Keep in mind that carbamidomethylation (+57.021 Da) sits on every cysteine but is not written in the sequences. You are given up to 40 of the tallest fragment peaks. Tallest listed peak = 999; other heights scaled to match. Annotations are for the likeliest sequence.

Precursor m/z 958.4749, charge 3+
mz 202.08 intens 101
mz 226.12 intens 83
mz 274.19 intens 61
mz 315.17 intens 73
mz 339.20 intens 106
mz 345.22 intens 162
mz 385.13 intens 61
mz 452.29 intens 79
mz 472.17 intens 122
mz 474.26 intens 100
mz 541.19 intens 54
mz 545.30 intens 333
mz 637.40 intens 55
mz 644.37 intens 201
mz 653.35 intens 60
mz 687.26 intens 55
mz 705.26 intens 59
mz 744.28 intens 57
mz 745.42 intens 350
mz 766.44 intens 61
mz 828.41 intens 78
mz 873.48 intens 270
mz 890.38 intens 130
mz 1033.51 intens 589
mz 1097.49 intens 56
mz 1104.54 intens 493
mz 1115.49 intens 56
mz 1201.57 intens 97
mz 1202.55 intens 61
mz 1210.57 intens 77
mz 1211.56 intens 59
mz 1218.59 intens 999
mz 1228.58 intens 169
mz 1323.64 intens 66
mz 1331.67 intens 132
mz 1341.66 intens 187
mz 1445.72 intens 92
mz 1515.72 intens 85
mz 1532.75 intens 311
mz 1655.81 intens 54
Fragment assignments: 274.19 y2, 345.22 y3, 474.26 y4, 545.30 y5, 644.37 y6, 745.42 y7, 873.48 y8, 1033.51 y9, 1104.54 y10, 1218.59 y11, 1331.67 y12, 1445.72 y13, 1532.75 y14, 705.26 b7, 890.38 b9, 1115.49 b11, 1228.58 b12, 1341.66 b13, 1655.81 b16, 828.41 b16²⁺, 1201.57 y11-NH3, 1515.72 y14-NH3, 385.13 b4-H2O, 472.17 b5-H2O, 687.26 b7-H2O, 744.28 b8-H2O, 1097.49 b11-H2O, 1210.57 b12-H2O, 1211.56 b12-NH3, 1323.64 b13-H2O, 202.08 SN internal, 226.12 PQ internal, 315.17 ISN internal, 339.20 PQL internal, 452.29 PQLI internal
Top candidate: EGTDSSQGKPQLISNINACQTVAEAVR
Assignment confidence: 99%
Monoisotopic mass: 2872.3985 Da
Error: +1.5 ppm
Bonds covered: 17 of 26
From protein: T-complex protein 1 subunit eta (A0A7M6UCQ1)
Species: Nasonia vitripennis

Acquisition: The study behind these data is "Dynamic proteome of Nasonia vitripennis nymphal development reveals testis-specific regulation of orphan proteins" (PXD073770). Sample from Nasonia vitripennis. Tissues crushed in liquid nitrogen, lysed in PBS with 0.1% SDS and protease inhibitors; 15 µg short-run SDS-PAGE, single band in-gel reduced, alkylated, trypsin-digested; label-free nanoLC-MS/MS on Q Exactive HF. The protease used was trypsin. What were the spectra measured on? Q Exactive HF.